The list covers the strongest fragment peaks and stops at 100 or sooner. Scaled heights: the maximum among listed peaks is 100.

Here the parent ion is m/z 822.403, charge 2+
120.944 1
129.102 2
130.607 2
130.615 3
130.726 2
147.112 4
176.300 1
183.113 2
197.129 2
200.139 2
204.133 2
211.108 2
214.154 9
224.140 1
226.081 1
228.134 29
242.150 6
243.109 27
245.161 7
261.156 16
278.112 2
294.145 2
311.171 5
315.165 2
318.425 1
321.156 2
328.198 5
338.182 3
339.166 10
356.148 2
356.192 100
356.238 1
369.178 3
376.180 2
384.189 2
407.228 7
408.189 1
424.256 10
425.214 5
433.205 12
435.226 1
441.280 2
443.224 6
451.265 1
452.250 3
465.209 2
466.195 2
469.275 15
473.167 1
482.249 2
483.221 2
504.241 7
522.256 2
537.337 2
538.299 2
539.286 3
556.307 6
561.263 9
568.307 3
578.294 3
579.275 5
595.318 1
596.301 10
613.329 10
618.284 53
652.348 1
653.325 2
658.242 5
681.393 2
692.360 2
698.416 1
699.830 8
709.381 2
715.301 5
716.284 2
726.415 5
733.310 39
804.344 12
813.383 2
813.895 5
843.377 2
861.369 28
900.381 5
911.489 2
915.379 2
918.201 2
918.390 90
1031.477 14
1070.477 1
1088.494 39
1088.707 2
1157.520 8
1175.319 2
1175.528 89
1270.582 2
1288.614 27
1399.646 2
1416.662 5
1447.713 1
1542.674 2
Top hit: INQISGLGGAN[Deamidated]GGAGDGGK, 0.99
Mods: deamidation on N11 | Chemical formula: C66H110N22O27 | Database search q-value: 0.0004 | Protein's organism: Paracoccus denitrificans | Neutral mass: 1642.791 Da
Peaks accounted for: [(129.102, "y1-18"), (147.112, "y1"), (200.139, "a2"), (204.133, "y2"), (211.108, "b2-17"), (214.154, "internal QI-28"), (228.134, "b2"), (242.150, "internal QI"), (243.109, "internal NQ"), (261.156, "y3"), (315.165, "internal SGLG"), (328.198, "a3"), (338.182, "b3-18"), (339.166, "b3-17"), (356.192, "b3"), (376.180, "y4"), (433.205, "y5"), (441.280, "a4"), (443.224, "internal NQIS"), (451.265, "b4-18"), (452.250, "b4-17"), (469.275, "b4"), (504.241, "y6"), (538.299, "b5-18"), (539.286, "b5-17"), (556.307, "b5"), (561.263, "y7"), (595.318, "b6-18"), (596.301, "b6-17"), (613.329, "b6"), (618.284, "y8"), (698.416, "a7"), (699.830, "y17-18^2"), (709.381, "b7-17"), (715.301, "y9-18"), (716.284, "y9-17"), (726.415, "b7"), (733.310, "y9"), (804.344, "y10"), (813.895, "precursor-17^2"), (861.369, "y11"), (900.381, "y12-18"), (911.489, "b10"), (918.390, "y12"), (1031.477, "y13"), (1070.477, "y14-18"), (1088.494, "y14"), (1157.520, "y15-18"), (1175.528, "y15"), (1270.582, "y16-18"), (1288.614, "y16"), (1399.646, "y17-17"), (1416.662, "y17")]

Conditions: The sample material stems from Paracoccus denitrificans SD1. The sample: material: cells. Digestion enzyme: trypsin. Note that the data were acquired on Orbitrap Exploris 480 with HCD fragmentation.